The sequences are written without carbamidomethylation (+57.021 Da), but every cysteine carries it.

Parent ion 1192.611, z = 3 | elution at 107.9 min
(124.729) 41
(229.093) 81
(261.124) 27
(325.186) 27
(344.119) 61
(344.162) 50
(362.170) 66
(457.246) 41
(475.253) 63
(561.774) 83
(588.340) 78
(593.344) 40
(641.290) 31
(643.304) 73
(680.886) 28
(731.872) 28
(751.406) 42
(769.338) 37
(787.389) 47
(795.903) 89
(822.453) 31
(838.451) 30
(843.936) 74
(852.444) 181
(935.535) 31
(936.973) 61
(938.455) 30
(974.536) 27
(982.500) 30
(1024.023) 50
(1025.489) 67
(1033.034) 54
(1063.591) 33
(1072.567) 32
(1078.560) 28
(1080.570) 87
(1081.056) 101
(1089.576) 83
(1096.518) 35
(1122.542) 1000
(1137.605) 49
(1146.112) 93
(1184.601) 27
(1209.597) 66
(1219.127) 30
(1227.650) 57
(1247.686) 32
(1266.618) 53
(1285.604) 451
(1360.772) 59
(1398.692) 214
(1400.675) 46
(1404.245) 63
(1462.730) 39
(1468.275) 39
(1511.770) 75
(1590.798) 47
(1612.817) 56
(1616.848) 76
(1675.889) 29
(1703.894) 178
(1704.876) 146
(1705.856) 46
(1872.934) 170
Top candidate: NNDPSLQGNRLGPVQLPYTLLYPSSEEGLTFR, confident, 99%
Bonds covered: 18 of 31
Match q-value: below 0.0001
Precursor neutral mass: 3574.811 Da
Residues whose order the peaks leave open: P4-L6, G8-R10, P13-V14, P17-Y18, S25-E27, G28-R32
Assignments: 1122.542 y10, 1285.604 y11, 1398.692 y12, 852.444 b16++, 1703.894 b16, 1872.934 y16, 1081.056 b20-NH3++, 1146.112 b21++, 795.903 b15++, 1080.570 b20-H2O++, 1089.576 b20++, 561.774 y10++, 229.093 b2, 588.340 internal-PYTLL, 1616.848 y29++, 1511.770 y13, 843.936 b16-NH3++, 643.304 y11++, 1025.489 y9, 362.170 internal-PYT, 1209.597 b11, 1404.245 y25++, 475.253 internal-LPYT, 344.119 b3, 936.973 y16++, 1227.650 b22++, 1612.817 y14, 1033.034 b19++, 1266.618 b12, 344.162 internal-PYT-H2O, 1024.023 b19-H2O++, 1137.605 b21-NH3++, 1590.798 b15, 787.389 b15-NH3++, 751.406 internal-PYTLLY, 593.344 y5, 1462.730 b14, 1468.275 y26++, 769.338 b7, 1096.518 b10, 641.290 b6, 1219.127 b22-NH3++, 938.455 y8, 982.500 b18++, 1675.889 a16, 731.872 b14++, 325.186 internal-PVQ, 261.124 internal-PY

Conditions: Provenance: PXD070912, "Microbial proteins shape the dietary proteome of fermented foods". Sample details: material: tempeh; extract: SDS lysate, S-Trap tryptic peptides. Protein cleavage by trypsin. Run on Orbitrap Exploris 480, fragmented with HCD.